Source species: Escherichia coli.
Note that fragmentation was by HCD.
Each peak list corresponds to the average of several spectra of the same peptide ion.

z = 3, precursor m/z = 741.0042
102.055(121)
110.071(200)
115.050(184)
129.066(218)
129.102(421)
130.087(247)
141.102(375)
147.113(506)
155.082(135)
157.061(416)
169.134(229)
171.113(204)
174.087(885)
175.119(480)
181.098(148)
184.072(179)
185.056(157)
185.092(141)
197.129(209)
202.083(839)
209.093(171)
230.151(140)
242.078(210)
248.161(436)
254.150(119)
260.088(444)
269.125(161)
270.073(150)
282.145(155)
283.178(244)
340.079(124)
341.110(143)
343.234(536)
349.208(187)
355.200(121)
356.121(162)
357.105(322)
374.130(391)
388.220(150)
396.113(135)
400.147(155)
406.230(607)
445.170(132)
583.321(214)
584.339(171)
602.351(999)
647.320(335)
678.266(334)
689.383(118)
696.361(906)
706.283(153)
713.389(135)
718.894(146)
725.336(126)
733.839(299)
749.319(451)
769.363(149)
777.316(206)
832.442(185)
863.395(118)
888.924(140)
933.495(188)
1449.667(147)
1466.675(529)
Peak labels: 147.113 is y1 | 248.161 is y2 | 349.208 is y3 | 406.230 is y4 | 602.351 is y6 | 832.442 is y8 | 933.495 is y9 | 1466.675 is y14 | 733.839 is y14^2 | 769.363 is y15^2 | 888.924 is y18^2 | 202.083 is b2 | 374.130 is b4 | 445.170 is b5 | 129.102 is y1-H2O | 130.087 is y1-NH3 | 230.151 is y2-H2O | 388.220 is y4-H2O | 584.339 is y6-H2O | 713.389 is y7-H2O | 184.072 is b2-H2O | 185.056 is b2-NH3 | 242.078 is b3-NH3 | 356.121 is b4-H2O | 357.105 is b4-NH3 | 174.087 is a2 | 155.082 is internal PG | 169.134 is internal PV-CO | 197.129 is internal PV | 254.150 is internal PVG | 260.088 is internal SGD | 269.125 is internal PGN | 355.200 is internal PVGT | 102.055 is imm(E)
Likeliest peptide: NSGDAPAAAPGNNETTEPVGTTK plus a sodium ion in place of a proton (+21.982 Da), site not determined (high)